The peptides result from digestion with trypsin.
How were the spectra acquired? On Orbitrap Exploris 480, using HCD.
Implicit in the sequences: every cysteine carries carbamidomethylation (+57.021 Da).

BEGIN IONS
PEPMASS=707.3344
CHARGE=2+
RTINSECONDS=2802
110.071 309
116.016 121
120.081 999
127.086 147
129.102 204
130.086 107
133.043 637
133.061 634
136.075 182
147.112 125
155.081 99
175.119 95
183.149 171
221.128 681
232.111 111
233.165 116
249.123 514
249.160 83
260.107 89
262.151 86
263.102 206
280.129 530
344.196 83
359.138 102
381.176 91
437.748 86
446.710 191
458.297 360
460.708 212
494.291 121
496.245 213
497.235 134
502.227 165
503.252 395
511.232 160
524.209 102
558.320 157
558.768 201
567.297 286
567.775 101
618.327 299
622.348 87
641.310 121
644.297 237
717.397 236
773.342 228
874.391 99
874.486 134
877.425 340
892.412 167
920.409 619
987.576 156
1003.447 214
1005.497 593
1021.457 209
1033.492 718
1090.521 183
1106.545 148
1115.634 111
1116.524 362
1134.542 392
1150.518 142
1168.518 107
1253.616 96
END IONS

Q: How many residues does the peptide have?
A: 11 amino acid residues.

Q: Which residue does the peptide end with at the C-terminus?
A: It is asparagine (N).

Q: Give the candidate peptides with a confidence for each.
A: DRKEDEFITFN, probability 0.99

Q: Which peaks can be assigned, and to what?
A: 120.08 imm(F); 1033.49 b8; 133.06 y1; 920.41 b7; 1005.50 a8; 280.13 y2; 1134.54 b9; 1116.52 b9-H2O; 644.30 b5; 773.34 b6; 460.71 b7^2; 263.10 y2-NH3; 558.77 b9-H2O^2; 892.41 a7; 1106.55 a9; 641.31 b10^2; 567.78 b9^2; 381.18 y3

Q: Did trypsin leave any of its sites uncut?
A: Total missed: 2 (after R2 and K3).

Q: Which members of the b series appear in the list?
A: b5, b6, b7, b8, b9 and b10.